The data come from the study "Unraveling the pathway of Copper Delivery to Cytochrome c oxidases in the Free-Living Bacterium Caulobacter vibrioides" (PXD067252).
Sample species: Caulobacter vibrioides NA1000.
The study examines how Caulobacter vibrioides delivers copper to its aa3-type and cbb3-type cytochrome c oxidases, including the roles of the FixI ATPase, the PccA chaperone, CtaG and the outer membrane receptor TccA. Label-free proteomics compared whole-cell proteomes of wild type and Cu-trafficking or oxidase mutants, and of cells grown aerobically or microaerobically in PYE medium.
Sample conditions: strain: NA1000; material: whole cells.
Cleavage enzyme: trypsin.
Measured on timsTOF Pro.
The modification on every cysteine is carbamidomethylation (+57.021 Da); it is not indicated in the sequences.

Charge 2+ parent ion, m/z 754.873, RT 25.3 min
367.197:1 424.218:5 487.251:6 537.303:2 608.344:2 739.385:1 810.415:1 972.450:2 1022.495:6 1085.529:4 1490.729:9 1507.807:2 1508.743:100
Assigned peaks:
y3+: 367.197
y4+: 424.218
y5+: 537.303
y6+: 608.344
y7+: 739.385
y8+: 810.415
y10+: 1022.495
b5+: 487.251
b10+: 972.450
b11+: 1085.529
p+: 1508.743
Top hit: KATGEPDAMAIGYGK, firm
PTMs: none | Elemental formula: C65H105N17O22S | Calculated mass: 1507.7341 Da | Cleavages seen: 7 of 14 | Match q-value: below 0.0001 | Protein's organism: Caulobacter vibrioides | Order not fixed by the main ion series: K1-E5, P6-D7, Y13-K15